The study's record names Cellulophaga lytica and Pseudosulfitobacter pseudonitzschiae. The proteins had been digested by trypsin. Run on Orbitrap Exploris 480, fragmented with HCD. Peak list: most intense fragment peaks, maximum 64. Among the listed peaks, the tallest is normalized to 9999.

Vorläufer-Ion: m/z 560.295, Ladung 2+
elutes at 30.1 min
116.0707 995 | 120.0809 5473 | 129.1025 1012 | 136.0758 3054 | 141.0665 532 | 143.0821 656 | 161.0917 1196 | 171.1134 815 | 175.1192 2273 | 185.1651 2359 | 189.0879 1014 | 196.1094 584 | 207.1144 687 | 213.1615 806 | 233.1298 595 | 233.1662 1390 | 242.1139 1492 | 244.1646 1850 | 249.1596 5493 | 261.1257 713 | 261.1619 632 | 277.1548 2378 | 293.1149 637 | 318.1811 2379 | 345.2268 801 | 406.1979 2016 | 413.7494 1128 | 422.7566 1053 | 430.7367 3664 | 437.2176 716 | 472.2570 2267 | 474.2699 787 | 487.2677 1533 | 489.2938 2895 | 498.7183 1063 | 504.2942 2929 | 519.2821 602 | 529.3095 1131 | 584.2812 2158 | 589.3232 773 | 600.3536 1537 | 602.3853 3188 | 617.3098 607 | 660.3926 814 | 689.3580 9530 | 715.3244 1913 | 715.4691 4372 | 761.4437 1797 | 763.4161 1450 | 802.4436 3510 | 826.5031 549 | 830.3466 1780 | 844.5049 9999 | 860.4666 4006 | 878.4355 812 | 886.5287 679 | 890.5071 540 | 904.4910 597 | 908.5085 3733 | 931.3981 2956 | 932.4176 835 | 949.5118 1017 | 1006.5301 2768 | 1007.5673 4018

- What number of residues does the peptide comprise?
  It has 10 residues.

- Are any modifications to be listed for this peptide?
  No reportable modification.

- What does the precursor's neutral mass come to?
  Take the m/z, subtract 1.00728, multiply what remains by 2, and you get 1118.575 Da.

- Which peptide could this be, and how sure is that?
  GTTPYIGWPK - very high

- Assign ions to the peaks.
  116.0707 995 unknown | 120.0809 5473 unknown | 129.1025 1012 y1-H2O | 136.0758 3054 Imm-Y | 141.0665 532 b2-H2O | 143.0821 656 unknown | 161.0917 1196 unknown | 171.1134 815 unknown | 175.1192 2273 unknown | 185.1651 2359 unknown | 189.0879 1014 unknown | 196.1094 584 unknown | 207.1144 687 unknown | 213.1615 806 unknown | 233.1298 595 unknown | 233.1662 1390 unknown | 242.1139 1492 b3-H2O | 244.1646 1850 y2 | 249.1596 5493 unknown | 261.1257 713 unknown | 261.1619 632 unknown | 277.1548 2378 unknown | 293.1149 637 unknown | 318.1811 2379 unknown | 345.2268 801 unknown | 406.1979 2016 unknown | 413.7494 1128 unknown | 422.7566 1053 unknown | 430.7367 3664 y7 2+ | 437.2176 716 unknown | 472.2570 2267 y8-H2O 2+ | 474.2699 787 unknown | 487.2677 1533 y4 | 489.2938 2895 unknown | 498.7183 1063 unknown | 504.2942 2929 unknown | 519.2821 602 unknown | 529.3095 1131 unknown | 584.2812 2158 unknown | 589.3232 773 unknown | 600.3536 1537 y5 | 602.3853 3188 unknown | 617.3098 607 unknown | 660.3926 814 unknown | 689.3580 9530 unknown | 715.3244 1913 unknown | 715.4691 4372 unknown | 761.4437 1797 unknown | 763.4161 1450 y6 | 802.4436 3510 unknown | 826.5031 549 unknown | 830.3466 1780 unknown | 844.5049 9999 unknown | 860.4666 4006 y7 | 878.4355 812 unknown | 886.5287 679 unknown | 890.5071 540 unknown | 904.4910 597 unknown | 908.5085 3733 unknown | 931.3981 2956 unknown | 932.4176 835 unknown | 949.5118 1017 unknown | 1006.5301 2768 unknown | 1007.5673 4018 unknown
Probably co-isolated: LGFISQEIGR, charge 2, m/z 560.32; its peaks: b2 171.1134, y1 175.1192, b3 318.1811, y3 345.2268, y4 474.2699, y6 689.3580, y7 802.4436, y8 949.5118, y9 1006.5301